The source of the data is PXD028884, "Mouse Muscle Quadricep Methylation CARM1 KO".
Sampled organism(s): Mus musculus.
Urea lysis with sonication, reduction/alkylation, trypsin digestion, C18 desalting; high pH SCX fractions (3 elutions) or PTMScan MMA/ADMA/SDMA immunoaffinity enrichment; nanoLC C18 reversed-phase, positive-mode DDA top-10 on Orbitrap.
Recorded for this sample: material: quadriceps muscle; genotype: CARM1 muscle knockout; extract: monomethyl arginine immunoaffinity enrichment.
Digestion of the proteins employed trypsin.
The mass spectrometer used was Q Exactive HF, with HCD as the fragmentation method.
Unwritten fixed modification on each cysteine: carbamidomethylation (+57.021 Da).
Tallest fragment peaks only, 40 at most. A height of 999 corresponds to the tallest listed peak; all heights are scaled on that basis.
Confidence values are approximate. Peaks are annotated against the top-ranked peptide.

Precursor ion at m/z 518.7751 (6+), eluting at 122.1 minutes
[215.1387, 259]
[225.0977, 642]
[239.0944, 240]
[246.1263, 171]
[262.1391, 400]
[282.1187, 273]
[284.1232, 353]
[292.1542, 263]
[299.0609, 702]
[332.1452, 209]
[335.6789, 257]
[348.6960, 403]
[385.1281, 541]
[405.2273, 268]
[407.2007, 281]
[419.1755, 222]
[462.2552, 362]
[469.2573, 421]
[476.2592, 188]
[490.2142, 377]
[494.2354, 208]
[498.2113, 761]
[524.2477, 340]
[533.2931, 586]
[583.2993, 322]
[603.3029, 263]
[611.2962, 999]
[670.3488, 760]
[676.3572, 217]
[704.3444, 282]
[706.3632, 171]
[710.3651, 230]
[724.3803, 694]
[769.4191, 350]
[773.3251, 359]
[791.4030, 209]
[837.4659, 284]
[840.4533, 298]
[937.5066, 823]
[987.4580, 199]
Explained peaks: none made
Putative peptide: no confident match
Precursor neutral mass: 3106.607 Da